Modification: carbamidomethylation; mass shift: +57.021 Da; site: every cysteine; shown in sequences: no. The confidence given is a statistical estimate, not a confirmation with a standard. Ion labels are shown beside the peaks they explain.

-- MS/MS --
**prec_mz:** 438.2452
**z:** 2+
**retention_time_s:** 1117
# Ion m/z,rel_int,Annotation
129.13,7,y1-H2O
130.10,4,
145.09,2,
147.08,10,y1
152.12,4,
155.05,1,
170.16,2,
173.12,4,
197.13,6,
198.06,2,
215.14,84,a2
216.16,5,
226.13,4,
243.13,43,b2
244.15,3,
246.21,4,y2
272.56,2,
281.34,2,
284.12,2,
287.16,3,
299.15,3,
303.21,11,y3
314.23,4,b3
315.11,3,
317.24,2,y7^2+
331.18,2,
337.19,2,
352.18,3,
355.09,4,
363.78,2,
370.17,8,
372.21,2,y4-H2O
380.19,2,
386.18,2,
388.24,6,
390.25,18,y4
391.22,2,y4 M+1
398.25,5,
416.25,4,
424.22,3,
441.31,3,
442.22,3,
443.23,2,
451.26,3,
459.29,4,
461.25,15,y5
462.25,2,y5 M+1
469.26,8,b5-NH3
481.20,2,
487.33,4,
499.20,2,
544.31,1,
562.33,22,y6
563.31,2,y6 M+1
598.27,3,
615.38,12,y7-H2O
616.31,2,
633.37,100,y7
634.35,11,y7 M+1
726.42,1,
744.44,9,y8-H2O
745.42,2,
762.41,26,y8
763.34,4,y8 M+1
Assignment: LEATASGVK, probability 99%
Mods: none
Calculated monoisotopic mass: 874.4760 Da
Error: -0.2 ppm
Matched intensity: 77%
Backbone bonds with an ion: 8 of 8
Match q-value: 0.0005
Neutral mass: 874.476 Da
Residues whose order the peaks leave open: none

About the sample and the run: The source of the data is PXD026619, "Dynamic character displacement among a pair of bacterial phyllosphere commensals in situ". Species listed for the study: Rhizobium sp. Leaf68 and Sphingomonas sp. Leaf257. The peptides come from proteins digested with trypsin. Setup: Orbitrap Fusion, HCD. Fragments were measured at unit resolution, so match them within 0.5 m/z.